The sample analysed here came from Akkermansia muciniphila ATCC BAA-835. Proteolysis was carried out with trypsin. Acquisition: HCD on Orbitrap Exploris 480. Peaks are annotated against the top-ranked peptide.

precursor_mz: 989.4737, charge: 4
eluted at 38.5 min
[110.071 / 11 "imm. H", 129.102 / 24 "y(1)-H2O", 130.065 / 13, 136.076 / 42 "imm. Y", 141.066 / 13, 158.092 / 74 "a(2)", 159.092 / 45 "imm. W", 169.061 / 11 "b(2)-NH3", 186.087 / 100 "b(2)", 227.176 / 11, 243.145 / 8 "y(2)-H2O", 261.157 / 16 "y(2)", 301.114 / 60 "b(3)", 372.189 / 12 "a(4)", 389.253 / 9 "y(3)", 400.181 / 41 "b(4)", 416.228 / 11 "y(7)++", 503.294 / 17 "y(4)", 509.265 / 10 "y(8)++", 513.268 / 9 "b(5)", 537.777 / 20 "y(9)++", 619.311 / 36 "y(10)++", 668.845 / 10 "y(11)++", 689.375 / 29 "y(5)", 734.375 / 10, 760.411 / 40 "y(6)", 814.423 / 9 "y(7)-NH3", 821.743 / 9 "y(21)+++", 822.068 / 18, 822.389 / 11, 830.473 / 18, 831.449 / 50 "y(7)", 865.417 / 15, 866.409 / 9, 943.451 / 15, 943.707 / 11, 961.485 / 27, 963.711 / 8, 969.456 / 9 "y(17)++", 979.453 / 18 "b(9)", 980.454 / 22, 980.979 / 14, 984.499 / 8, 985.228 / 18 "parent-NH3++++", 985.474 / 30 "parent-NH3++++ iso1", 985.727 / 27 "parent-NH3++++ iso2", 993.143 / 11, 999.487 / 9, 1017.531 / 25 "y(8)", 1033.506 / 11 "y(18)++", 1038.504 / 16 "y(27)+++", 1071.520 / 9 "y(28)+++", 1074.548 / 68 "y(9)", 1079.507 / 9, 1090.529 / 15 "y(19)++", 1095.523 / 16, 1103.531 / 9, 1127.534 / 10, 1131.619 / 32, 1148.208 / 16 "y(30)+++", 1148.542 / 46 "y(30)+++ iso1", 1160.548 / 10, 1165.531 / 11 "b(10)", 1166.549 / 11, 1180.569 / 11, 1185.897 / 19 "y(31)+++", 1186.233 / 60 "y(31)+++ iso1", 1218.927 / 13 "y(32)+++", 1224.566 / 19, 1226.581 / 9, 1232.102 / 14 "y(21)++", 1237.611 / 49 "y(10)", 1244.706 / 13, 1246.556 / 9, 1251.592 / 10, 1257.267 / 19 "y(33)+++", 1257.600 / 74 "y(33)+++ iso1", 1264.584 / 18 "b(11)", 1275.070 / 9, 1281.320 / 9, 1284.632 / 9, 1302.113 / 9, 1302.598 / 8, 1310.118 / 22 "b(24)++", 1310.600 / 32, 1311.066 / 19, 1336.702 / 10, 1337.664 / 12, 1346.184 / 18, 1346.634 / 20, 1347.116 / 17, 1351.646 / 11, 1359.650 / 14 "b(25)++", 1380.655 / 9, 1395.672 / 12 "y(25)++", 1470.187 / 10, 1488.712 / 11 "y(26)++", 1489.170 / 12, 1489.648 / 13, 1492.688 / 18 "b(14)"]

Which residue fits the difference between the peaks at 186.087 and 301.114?
The residue matching the gap of 115.027 is aspartate (D), residue mass 115.027.

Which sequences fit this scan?
NADVLDDVHWVGGNPWNKETNEGAVYGWAAWNKNK [0.99]

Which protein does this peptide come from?
Enterotoxin (Amuc_0216, B2UMB0), residues 734 to 768.

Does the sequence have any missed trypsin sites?
Count: 2. Location: after K18 and K33.

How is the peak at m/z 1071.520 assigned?
At m/z 1071.520 the ion is y(28)+++, which denotes the last 28 residues (VHWVGGNPWNKETNEGAVYGWAAWNKNK), charge 3+.